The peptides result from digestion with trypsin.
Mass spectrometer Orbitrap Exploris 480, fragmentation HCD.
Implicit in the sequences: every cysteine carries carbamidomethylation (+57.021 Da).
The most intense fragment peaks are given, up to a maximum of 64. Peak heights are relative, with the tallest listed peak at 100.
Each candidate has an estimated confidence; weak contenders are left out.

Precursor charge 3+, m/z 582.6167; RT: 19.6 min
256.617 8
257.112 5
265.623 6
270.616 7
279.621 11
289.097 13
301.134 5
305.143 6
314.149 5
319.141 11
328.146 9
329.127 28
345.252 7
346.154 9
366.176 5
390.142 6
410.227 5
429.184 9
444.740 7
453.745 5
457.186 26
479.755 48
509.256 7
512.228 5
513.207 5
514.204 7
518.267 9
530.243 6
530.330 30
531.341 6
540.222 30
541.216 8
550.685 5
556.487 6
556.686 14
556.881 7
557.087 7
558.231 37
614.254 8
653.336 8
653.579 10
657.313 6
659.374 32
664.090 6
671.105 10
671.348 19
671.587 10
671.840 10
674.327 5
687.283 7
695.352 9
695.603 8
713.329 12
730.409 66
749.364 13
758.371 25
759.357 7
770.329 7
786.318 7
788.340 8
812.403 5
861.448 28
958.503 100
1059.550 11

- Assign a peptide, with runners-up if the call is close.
  MVPACQTPMAEGQVVK
Reliability: near certain

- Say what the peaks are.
  y3 at 345.252; y5 at 530.330; y6 at 659.374; y7 at 730.409; y8 at 861.448; y9 at 958.503; y9++ at 479.755; y10 at 1059.550; y12++ at 674.327; y14++ at 758.371; b7 at 788.340; y14-H2O++ at 749.364; b7-H2O at 770.329; internal CQ at 289.097; internal PAC at 329.127; internal CQT at 390.142; internal PMAE at 429.184; internal PACQ at 457.186; internal PACQT at 558.231

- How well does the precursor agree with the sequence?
  That is an error of -1.6 ppm, since the calculated m/z is 582.6176.